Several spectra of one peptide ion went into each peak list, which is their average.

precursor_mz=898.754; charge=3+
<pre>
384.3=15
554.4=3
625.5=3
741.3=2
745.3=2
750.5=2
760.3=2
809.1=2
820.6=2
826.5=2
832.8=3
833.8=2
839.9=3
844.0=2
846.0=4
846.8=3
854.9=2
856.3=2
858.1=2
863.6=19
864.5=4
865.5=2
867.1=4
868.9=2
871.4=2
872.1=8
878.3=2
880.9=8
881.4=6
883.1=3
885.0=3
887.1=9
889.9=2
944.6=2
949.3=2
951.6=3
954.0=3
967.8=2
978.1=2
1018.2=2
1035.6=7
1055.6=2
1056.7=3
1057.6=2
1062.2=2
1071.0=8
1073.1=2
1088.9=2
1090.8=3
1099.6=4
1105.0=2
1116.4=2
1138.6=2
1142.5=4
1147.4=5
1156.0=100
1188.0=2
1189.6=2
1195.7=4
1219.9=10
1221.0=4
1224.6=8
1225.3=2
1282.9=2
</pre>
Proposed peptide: GAATQALQNLNLSC(cam)GYDEYAGIHLD
Est. probability: 0.90
Modified residues: carbamidomethylation on C14; Share of listed intensity explained: 47%; Bond coverage: 6 of 24; Protein match: Protein arg11, mitochondrial (arg11, P31318); Residues: 861-885; Order taken from the database: G1-E18, L24-D25
Marked peaks: 384.3 = y3 | 554.4 = y5 | 625.5 = y6 | 951.6 = b10-NH3 | 954.0 = b18^2+ | 1035.6 = b19^2+ | 1071.0 = b20^2+ | 1099.6 = b21^2+ | 1156.0 = b22^2+ | 1224.6 = b23^2+

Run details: The sample originates from Schizosaccharomyces pombe. Precursors were fragmented using CID. Fragment masses are of low resolution, good to about 0.5 m/z.